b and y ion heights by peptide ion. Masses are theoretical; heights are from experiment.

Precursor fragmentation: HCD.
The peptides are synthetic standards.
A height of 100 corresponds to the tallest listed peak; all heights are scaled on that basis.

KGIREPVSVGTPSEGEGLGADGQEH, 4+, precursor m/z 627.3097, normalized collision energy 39
156.08  100 (y1+),
285.12  31 (y2+),
390.74  5 (b7++),
434.26  8 (b8++),
455.31  5 (b4+),
470.20  40 (y4+),
483.79  9 (b9++),
512.30  16 (b10++),
562.82  50 (b11++),
584.35  8 (b5+),
585.23  38 (y5+),
654.87  11 (b13++),
656.26  18 (y6+),
713.28  97 (y7+),
719.39  9 (b14++),
747.90  15 (b15++),
780.47  12 (b7+),
812.42  6 (b16++),
826.37  9 (y8+),
840.93  12 (b17++),
867.50  9 (b8+),
883.39  13 (y9+),
966.57  16 (b9+),
1023.59  14 (b10+),
1124.64  23 (b11+)

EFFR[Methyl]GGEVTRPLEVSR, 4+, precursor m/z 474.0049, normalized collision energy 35
175.12  25 (y1+),
262.15  14 (y2+),
350.70  11 (y6++),
361.22  27 (y3+),
428.75  8 (y7++),
479.28  92 (y8++),
490.26  15 (y4+),
490.61  56 (y13+++),
528.81  85 (y9++),
539.63  100 (y14+++),
588.66  18 (y15+++),
593.33  26 (y10++),
603.35  8 (y5+),
621.84  10 (y11++),
650.35  37 (y12++),
700.40  65 (y6+),
708.35  3 (b6+),
882.48  2 (y15++)

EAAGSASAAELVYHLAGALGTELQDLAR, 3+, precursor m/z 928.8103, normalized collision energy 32
175.12  15 (y1+),
201.09  56 (b2+),
246.16  9 (y2+),
272.12  20 (b3+),
329.15  9 (b4+),
358.21  1 (y6++),
359.24  34 (y3+),
416.18  11 (b5+),
473.25  3 (y8++),
474.27  16 (y4+),
487.21  9 (b6+),
558.31  4 (y10++),
574.25  8 (b7+),
602.33  17 (y5+),
645.28  6 (b8+),
679.32  3 (b14++),
715.41  28 (y6+),
771.38  3 (b16++),
782.93  27 (y15++),
799.89  4 (b17++),
835.41  2 (b18++),
844.45  21 (y7+),
864.46  25 (y16++),
913.99  12 (y17++),
945.50  23 (y8+),
970.53  17 (y18++),
1002.52  100 (y9+),
1035.05  23 (y19++),
1070.57  44 (y20++),
1106.09  38 (y21++),
1115.61  41 (y10+),
1149.61  76 (y22++),
1185.13  46 (y23++),
1186.64  21 (y11+),
1213.60  4 (b25++),
1228.64  23 (y24++),
1243.66  69 (y12+),
1257.15  46 (y25++),
1292.67  27 (y26++),
1314.70  68 (y13+),
1427.79  35 (y14+),
1470.72  2 (b15+),
1541.76  2 (b16+),
1564.84  23 (y15+),
1727.91  17 (y16+),
1826.98  3 (y17+)

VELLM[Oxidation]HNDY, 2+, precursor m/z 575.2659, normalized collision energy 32
182.08  12 (y1+),
229.12  100 (b2+),
297.11  4 (y2+),
342.20  16 (b3+),
404.67  2 (y6++),
411.15  2 (y3+),
455.29  1 (b4+),
461.21  4 (y7++),
484.73  2 (b8++),
548.21  48 (y4+),
695.25  27 (y5+),
808.33  24 (y6+),
853.42  1 (b7+),
921.41  35 (y7+),
968.45  7 (b8+),
1050.46  11 (y8+)

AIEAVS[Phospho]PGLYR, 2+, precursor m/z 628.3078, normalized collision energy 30
175.12  12 (y1+),
185.13  80 (b2+),
314.17  37 (b3+),
338.18  19 (y2+),
385.21  35 (b4+),
471.73  5 (y8++),
508.29  9 (y4+),
536.25  11 (y9++),
605.34  100 (y5+),
772.34  47 (y6+),
871.41  22 (y7+),
942.44  42 (y8+),
1071.49  43 (y9+)

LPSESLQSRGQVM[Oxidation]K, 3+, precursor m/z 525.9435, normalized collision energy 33
147.11  11 (y1+),
211.14  11 (b2+),
294.15  11 (y2+),
298.18  1 (b3+),
393.22  3 (y3+),
475.25  4 (y8++),
514.25  1 (b5+),
531.79  4 (y9++),
575.31  24 (y10++),
578.30  3 (y5+),
592.31  3 (b11++),
639.83  26 (y11++),
683.34  100 (y12++),
731.87  42 (y13++),
821.43  3 (y7+),
949.49  3 (y8+),
1149.60  1 (y10+)

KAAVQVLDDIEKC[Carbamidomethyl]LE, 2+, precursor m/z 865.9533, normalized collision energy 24
370.24  17 (b4+),
421.18  25 (y3+),
549.27  17 (y4+),
597.37  17 (b6+),
710.46  8 (b7+),
735.88  50 (b13++),
792.43  100 (b14++),
825.48  17 (b8+),
906.42  8 (y7+),
940.51  8 (b9+),
1053.59  17 (b10+),
1134.53  8 (y9+),
1182.64  17 (b11+),
1310.73  8 (b12+)

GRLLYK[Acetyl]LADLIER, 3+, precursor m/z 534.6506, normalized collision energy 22
175.12  5 (y1+),
265.67  3 (y4++),
304.16  11 (y2+),
323.18  3 (y5++),
358.70  12 (y6++),
387.24  100 (b6++),
415.24  11 (y7++),
417.25  32 (y3+),
440.30  4 (b4+),
443.78  69 (b7++),
479.30  43 (b8++),
500.30  8 (y8++),
530.33  20 (y4+),
536.81  20 (b9++),
581.83  3 (y9++),
593.35  10 (b10++),
603.36  9 (b5+),
645.36  85 (y5+),
649.90  1 (b11++),
714.42  1 (b12++),
716.39  87 (y6+),
773.47  39 (b6+),
829.48  47 (y7+),
886.55  20 (b7+),
957.59  2 (b8+),
999.58  2 (y8+),
1072.61  8 (b9+),
1185.70  1 (b10+)

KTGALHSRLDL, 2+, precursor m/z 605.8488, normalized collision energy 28
132.10  2 (y1+),
230.15  16 (b2+),
358.21  8 (b4+),
370.71  8 (y6++),
426.25  10 (b8++),
427.25  6 (y7++),
462.77  3 (y8++),
471.29  18 (b5+),
482.79  16 (b9++),
491.28  50 (y9++),
516.31  10 (y4+),
540.30  100 (b10++),
541.80  99 (y10++),
603.35  44 (y5+),
608.35  15 (b6+),
740.40  73 (y6+),
853.49  34 (y7+),
924.53  8 (y8+),
981.55  66 (y9+),
1082.60  67 (y10+)

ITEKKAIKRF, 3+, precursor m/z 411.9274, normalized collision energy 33
166.09  4 (y1+),
215.14  5 (b2+),
282.19  1 (y4++),
317.71  2 (y5++),
322.19  7 (y2+),
381.75  10 (y6++),
445.80  44 (y7++),
450.28  20 (y3+),
510.32  16 (y8++),
560.85  100 (y9++),
563.37  24 (y4+),
634.40  78 (y5+),
671.41  3 (b6+),
762.50  62 (y6+),
890.59  14 (y7+)

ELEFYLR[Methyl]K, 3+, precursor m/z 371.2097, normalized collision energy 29
147.11  9 (y1+),
215.66  7 (y3++),
243.13  6 (b2+),
297.19  48 (y4++),
317.23  28 (y2+),
370.73  46 (y5++),
430.31  99 (y3+),
435.25  11 (y6++),
491.79  1 (y7++),
593.38  100 (y4+),
740.45  13 (y5+),
869.49  3 (y6+)